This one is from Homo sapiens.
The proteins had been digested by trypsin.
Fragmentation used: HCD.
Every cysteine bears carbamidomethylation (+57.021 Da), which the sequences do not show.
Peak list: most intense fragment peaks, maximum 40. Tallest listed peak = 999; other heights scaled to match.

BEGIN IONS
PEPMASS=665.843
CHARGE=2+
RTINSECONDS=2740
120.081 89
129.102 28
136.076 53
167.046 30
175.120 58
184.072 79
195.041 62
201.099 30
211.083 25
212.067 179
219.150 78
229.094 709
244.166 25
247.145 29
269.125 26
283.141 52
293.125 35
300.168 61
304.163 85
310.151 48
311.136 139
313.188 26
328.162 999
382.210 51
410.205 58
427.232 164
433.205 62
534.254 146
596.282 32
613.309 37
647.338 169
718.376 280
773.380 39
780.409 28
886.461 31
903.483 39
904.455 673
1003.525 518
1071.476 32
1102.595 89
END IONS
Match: NNVVWALTEQ[Deamidated]R
Estimated confidence: very high, 99%
Mods: deamidation on Q10
Molecular formula: C58H91N17O19
Monoisotopic mass: 1329.6677 Da
Share of listed intensity explained: 86%
Cleavages seen: 9 of 10
Protein: Tectonin beta-propeller repeat-containing protein 2 (TECPR2, O15040)
Location: 944-954
Species: Homo sapiens
Measured neutral mass: 1329.671 Da
Order not shown by the fragments: none
Labelled peaks: 328.162 (b3) | 229.094 (b2) | 904.455 (y7) | 1003.525 (y8) | 718.376 (y6) | 212.067 (b2-NH3) | 647.338 (y5) | 427.232 (b4) | 534.254 (y4) | 311.136 (b3-NH3) | 1102.595 (y9) | 304.163 (y2) | 433.205 (y3) | 300.168 (a3) | 175.120 (y1) | 410.205 (b4-NH3) | 310.151 (b3-H2O) | 613.309 (b5) | 596.282 (b5-NH3) | 201.099 (a2) | 780.409 (b7-NH3) | 313.188 (int(NVV)) | 211.083 (b2-H2O)